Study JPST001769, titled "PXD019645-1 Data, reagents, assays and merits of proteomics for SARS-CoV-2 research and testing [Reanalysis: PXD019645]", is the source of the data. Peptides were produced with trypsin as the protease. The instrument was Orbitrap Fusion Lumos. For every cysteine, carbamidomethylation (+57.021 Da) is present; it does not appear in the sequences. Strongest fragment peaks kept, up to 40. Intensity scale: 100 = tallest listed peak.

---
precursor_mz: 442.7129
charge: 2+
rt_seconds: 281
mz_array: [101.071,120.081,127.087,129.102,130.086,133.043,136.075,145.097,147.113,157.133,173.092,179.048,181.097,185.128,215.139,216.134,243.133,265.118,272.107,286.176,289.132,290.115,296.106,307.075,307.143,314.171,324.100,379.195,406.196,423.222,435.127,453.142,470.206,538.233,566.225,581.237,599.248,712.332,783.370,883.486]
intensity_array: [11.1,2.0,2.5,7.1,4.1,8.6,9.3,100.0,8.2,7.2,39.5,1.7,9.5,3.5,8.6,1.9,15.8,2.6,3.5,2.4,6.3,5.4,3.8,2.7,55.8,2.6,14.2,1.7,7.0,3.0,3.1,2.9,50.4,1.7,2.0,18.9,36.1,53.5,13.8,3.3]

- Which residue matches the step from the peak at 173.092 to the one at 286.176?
  With a residue mass of 113.084, leucine or isoleucine (L/I) matches the gap of 113.084.

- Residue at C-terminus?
  Lysine, written K.

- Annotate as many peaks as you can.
  129.10  y(1)-18
130.09  y(1)-17
133.04  imm. C(cam)
136.08  imm. Y
145.10  a(2)
147.11  y(1)
157.13  internal AL-28
173.09  b(2)
185.13  internal AL
215.14  internal LE-28
243.13  internal LE
286.18  b(3)
289.13  y(2)-18
290.12  y(2)-17
296.11  internal YC-28
307.14  y(2)
314.17  internal ALE
324.10  internal YC
406.20  internal LEY
453.14  internal EYC
470.21  y(3)
566.23  internal LEYC
581.24  y(4)-18
599.25  y(4)
712.33  y(5)
783.37  y(6)

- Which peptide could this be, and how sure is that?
  TALEYCK (confident)